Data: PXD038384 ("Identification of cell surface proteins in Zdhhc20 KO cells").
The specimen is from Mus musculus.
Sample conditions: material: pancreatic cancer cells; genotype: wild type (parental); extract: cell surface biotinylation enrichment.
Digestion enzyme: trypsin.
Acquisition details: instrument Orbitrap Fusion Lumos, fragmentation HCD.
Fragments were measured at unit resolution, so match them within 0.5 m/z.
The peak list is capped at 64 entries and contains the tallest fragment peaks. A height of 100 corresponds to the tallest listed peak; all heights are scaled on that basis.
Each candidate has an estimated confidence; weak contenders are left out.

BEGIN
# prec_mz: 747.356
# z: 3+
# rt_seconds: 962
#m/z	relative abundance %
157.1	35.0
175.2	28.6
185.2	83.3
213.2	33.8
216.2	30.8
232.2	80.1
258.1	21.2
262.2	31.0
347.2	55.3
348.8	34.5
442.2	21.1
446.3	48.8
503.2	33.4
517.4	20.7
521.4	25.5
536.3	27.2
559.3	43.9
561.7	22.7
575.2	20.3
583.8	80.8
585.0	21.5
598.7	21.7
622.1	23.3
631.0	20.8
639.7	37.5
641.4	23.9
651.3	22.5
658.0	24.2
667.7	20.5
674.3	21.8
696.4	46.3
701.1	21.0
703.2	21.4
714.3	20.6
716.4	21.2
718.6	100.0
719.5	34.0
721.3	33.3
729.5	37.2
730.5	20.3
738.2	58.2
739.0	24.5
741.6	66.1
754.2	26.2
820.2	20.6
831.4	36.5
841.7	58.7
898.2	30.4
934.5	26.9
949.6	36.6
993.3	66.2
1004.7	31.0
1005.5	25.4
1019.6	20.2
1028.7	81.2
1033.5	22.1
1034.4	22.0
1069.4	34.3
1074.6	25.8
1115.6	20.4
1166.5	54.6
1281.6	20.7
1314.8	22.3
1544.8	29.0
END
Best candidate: SPASSQRPSVSDDTEHLVN(+0.98)GR 0.99
Monoisotopic mass: 2239.0465 Da; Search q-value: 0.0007
Identified fragments: {"y1": 175.2, "y2": 232.2, "y3": 347.2, "y4": 446.3, "y5": 559.3, "y6": 696.4, "y9++": 521.4, "y17++": 949.6, "y18++": 993.3, "y19++": 1028.7, "y20+++": 718.6, "b2": 185.2, "b7": 714.3, "b13++": 658.0, "b15": 1544.8, "b16++": 841.7, "b17++": 898.2, "b20++": 1033.5, "y19-H2O++": 1019.6, "a2 or y1-H2O": 157.1, "y15+++ or b16+++": 561.7, "parent-H2O+++": 741.6}